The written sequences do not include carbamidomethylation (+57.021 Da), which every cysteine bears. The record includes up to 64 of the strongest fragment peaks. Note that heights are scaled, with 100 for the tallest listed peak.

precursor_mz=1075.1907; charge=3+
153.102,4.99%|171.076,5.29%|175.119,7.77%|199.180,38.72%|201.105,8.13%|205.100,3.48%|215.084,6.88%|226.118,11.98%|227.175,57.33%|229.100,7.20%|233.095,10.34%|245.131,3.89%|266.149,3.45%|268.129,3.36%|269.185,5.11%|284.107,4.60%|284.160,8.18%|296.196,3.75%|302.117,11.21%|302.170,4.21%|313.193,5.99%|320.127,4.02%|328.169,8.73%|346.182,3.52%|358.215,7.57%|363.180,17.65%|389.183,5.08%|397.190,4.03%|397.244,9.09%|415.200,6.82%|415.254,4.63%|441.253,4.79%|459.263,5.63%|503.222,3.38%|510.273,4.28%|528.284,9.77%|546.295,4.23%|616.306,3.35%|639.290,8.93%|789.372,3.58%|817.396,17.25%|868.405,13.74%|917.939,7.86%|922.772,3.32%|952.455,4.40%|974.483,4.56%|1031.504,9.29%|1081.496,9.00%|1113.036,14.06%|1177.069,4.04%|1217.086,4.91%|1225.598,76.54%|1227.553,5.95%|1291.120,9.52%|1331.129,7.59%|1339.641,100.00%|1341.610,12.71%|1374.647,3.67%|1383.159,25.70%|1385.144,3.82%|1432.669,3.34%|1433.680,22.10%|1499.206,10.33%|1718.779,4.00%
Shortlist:
* LLMTSPMPQYNLVGTGAPRDELAEFEGMR, probability 99%
Calculated mass: 3222.5512 Da; Share of listed intensity explained: 83%; Bond coverage: 18 of 28; Neutral mass: 3222.550 Da; Order taken from the database: G14-T15, G16-D20, L22-E24, F25-E26, G27-M28
Labelled peaks:
- 175.119: y1+
- 199.180: a2+
- 201.105: int PM-CO
- 205.100: int MT-CO
- 215.084: int MT-H2O
- 226.118: int PQ
- 227.175: b2+
- 229.100: int PM
- 233.095: int MT
- 245.131: int LM
- 302.117: int MTS-H2O
- 320.127: int MTS
- 328.169: int LMT-H2O
- 346.182: int LMT
- 358.215: b3+
- 363.180: y3+
- 389.183: int PQY
- 441.253: b4-H2O+
- 459.263: b4+
- 503.222: int PQYN
- 528.284: b5-H2O+
- 546.295: b5+
- 616.306: int PQYNL
- 639.290: y5+
- 789.372: y14++
- 868.405: y16++
- 917.939: y17++
- 952.455: y8+
- 974.483: y18++
- 1031.504: y19++
- 1081.496: y9+
- 1113.036: y20++
- 1177.069: y21++
- 1217.086: y22-NH3++
- 1225.598: y22++
- 1291.120: y23++
- 1331.129: y24-NH3++
- 1339.641: y24++
- 1374.647: y25-NH3++
- 1383.159: y25++
- 1433.680: y26++
- 1499.206: y27++
- 1718.779: y16-NH3+

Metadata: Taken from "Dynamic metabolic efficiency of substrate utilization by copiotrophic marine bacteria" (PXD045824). Organisms in this study: Alteromonas macleodii and Ruegeria pomeroyi DSS-3. Protein extracts, tryptic digest; trap and C18 Reprosil-Gold nanoLC column, 190 min formic acid/acetonitrile gradient; Orbitrap Fusion, orbitrap MS1 at 240000 resolution, data-dependent ion-trap MS/MS, label-free. Experimental condition: strain: DSS-3; material: cells; medium: glucose + acetate. The peptides result from digestion with trypsin. Recorded on Orbitrap Fusion.